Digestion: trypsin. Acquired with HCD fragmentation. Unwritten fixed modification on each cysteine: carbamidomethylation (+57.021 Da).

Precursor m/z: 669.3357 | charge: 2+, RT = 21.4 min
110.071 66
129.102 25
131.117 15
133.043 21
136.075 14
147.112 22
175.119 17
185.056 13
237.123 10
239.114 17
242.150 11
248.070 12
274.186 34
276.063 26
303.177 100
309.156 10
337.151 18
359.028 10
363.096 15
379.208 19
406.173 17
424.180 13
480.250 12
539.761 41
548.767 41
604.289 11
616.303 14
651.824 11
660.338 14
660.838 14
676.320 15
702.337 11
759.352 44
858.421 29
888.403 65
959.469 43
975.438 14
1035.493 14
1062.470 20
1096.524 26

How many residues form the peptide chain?
It has 11 residues.

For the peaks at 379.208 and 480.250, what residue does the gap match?
Gap 101.042: threonine (T), residue mass 101.048.

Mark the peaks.
- y1 +R, 175.119
- y2 +Q, 303.177
- y5 +HFD, 702.337
- y6 +G, 759.352
- y7 +V, 858.421
- y8 +T, 959.469
- y9 +H, 1096.524
- y9++, 548.767
- b2 +LQ, 242.150
- b3 +H, 379.208
- b4 +T, 480.250
- b9, 1035.493
- y9-H2O++, 539.761
- y10-NH3++, 604.289
- precursor-H2O++, 660.338
- HT internal, 239.114
- imm. H, 110.071
- precursor-H2O++ iso1, 660.838

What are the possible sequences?
  LQHTVGHFDQR (prob. 90%)

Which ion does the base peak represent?
m/z 303.177 corresponds to y2, i.e. the last 2 residues (QR), charge 1+.